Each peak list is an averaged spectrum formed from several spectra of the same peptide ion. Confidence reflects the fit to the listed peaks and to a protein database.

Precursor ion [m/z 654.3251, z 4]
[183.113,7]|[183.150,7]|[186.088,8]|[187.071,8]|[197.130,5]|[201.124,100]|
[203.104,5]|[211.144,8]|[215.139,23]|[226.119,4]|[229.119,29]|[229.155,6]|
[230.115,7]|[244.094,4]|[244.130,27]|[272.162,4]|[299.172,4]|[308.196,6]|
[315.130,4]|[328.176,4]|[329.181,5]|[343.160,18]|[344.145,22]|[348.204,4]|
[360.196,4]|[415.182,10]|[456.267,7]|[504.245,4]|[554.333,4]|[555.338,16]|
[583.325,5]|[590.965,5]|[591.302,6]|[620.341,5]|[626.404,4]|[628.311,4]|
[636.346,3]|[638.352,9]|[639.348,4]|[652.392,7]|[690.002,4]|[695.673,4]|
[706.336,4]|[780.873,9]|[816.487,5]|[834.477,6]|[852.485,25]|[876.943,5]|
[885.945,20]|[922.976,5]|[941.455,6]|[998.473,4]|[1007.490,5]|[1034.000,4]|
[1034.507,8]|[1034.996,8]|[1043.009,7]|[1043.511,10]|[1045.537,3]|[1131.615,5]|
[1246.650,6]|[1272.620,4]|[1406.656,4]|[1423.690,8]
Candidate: DLDAIANEPLHY[Oxidation]DWEALRESIK (90%)
PTMs: oxidation on Y12
Calculated monoisotopic mass: 2613.2711 Da
Matched intensity: 35%
Order not shown by the fragments: D1-L2, I5-Y12, W14-E15, A16-K22
Marked peaks: a2 (201.12) | b2 (229.12) | IAN internal (299.17) | ANE internal (315.13) | b3 (344.15) | PLH internal (348.20) | b4 (415.18) | y7 (816.49) | b10-H2O (1034.51) | y17-H2O++ (1035.00) | y9 (1131.62) | y10 (1246.65)

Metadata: The sample derives from Escherichia coli. Ion dissociation was performed by HCD.